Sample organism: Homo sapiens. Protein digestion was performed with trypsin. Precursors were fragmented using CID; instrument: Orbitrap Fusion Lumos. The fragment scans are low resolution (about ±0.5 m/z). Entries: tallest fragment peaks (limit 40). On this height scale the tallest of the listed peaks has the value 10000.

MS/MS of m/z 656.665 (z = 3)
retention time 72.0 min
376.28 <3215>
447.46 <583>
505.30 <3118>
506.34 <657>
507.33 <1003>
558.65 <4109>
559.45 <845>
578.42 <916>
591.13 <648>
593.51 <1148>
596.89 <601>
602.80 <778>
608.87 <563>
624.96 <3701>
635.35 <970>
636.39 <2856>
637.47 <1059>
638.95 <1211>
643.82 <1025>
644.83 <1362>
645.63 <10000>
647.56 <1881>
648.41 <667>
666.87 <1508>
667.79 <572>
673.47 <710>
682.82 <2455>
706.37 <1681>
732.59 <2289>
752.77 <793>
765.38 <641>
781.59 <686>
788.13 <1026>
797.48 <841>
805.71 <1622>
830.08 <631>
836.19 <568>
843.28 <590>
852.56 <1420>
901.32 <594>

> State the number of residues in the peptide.
It has 13 residues.

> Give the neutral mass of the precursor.
With 1.00728 as the proton mass, (m/z − 1.00728) × 3 = 1966.973 Da.

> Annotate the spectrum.
376.28 y1 +K[+229.1629]; 505.30 y2 +E; 636.39 y3 +M; 765.38 y4 +E; 852.56 y5 +S; 558.65 b8++; 666.87 b10++ +SE; 732.59 b11++ +M; 593.51 b9-H2O++; 788.13 b12-H2O++; 506.34 y2 isotope; 637.47 y3 isotope

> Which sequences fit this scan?
[+229.1629]-NTLPDMNTSEMEK[+229.1629]
Posterior probability: 99%
Also possible: none

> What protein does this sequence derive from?
TBC1 domain family member 4 (TBC1D4, O60343), residues 1146 to 1158.

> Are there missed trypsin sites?
No missed cleavages.